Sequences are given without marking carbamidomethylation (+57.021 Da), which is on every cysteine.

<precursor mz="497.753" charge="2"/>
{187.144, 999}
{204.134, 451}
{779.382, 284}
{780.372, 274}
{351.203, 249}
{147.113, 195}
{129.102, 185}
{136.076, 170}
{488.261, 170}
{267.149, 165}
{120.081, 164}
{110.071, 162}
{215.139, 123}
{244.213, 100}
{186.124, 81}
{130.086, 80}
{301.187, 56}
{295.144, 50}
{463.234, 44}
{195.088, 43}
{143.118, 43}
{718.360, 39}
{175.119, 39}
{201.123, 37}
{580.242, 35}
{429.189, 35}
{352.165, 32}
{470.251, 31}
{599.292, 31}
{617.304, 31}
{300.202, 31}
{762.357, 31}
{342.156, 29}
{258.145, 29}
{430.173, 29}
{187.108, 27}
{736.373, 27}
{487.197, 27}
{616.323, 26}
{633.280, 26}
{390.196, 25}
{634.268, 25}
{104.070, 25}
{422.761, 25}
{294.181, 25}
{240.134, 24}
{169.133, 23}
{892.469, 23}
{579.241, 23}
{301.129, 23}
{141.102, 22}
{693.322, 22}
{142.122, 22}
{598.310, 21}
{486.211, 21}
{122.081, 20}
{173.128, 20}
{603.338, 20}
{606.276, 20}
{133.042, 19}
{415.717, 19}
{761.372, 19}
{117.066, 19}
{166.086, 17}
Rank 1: TIYQHGFK picked at isotope +1 (moderate, 65%); else TIYQ(deam)HGFK (very low, 5%); else another sequence or form (very low, 30%)
Either deamidation, or the instrument picked a heavier isotope.
Neutral mass: 993.491 Da (M+1 peak)
Fragment assignments, assuming the first: 110.071 imm H, 120.081 imm F, 129.102 y1-18, 130.086 y1-17, 136.076 imm Y, 147.113 y1, 187.144 a2, 195.088 int HG, 215.139 b2, 294.181 y2, 342.156 int HGF, 351.203 y3, 390.196 y6^2, 429.189 int YQH, 470.251 y4-18, 486.211 int YQHG, 488.261 y4, 599.292 y5-17, 616.323 y5, 762.357 y6-17, 779.382 y6, 892.469 y7

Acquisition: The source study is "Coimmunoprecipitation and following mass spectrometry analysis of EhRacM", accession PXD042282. The sample analysed here came from Entamoeba histolytica HM-1:IMSS. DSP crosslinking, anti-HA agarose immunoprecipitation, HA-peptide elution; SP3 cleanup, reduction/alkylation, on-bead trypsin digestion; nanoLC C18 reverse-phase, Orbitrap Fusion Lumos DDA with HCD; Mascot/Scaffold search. Sample conditions: strain: HM-1:IMSS; material: trophozoites; genotype: empty vector (pEhEx-HA mock); treatment: DSP crosslinking; medium: BIS medium; extract: anti-HA co-immunoprecipitation eluate. Proteolysis: trypsin. The instrument used was Orbitrap Fusion Lumos.